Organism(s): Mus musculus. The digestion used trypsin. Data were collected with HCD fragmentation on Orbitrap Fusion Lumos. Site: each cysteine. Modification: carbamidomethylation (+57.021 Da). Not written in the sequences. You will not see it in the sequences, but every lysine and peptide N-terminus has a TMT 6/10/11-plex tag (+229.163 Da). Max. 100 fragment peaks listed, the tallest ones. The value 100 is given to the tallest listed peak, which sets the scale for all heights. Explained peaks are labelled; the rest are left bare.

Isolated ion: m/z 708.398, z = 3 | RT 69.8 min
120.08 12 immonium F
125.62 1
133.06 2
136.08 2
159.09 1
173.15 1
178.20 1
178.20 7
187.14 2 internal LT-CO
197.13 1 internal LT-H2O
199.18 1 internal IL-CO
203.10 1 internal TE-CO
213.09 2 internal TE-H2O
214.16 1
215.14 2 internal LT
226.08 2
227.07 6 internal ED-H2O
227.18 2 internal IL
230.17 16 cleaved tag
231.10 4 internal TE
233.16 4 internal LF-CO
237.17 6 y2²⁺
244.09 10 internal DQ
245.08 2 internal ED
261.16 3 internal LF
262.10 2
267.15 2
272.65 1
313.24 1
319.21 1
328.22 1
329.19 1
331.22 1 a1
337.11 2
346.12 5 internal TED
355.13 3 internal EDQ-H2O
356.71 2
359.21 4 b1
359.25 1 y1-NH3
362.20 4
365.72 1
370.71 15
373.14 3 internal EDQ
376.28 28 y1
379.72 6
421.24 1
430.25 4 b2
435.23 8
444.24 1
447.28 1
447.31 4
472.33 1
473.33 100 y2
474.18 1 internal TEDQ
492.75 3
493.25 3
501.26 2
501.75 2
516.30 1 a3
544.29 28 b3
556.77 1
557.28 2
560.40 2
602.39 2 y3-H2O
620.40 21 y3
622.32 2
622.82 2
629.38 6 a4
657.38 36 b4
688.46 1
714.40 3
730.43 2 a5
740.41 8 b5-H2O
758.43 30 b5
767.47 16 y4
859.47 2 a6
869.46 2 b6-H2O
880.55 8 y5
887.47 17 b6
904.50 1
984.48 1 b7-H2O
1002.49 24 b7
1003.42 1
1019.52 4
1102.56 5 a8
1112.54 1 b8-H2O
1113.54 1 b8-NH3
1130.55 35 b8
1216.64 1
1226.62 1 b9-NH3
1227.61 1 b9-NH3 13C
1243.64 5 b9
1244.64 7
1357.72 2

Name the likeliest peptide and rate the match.
- EANLTEDQILFFPK | 99%

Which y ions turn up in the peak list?
y1, y2, y3, y4 and y5.

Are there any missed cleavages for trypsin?
None.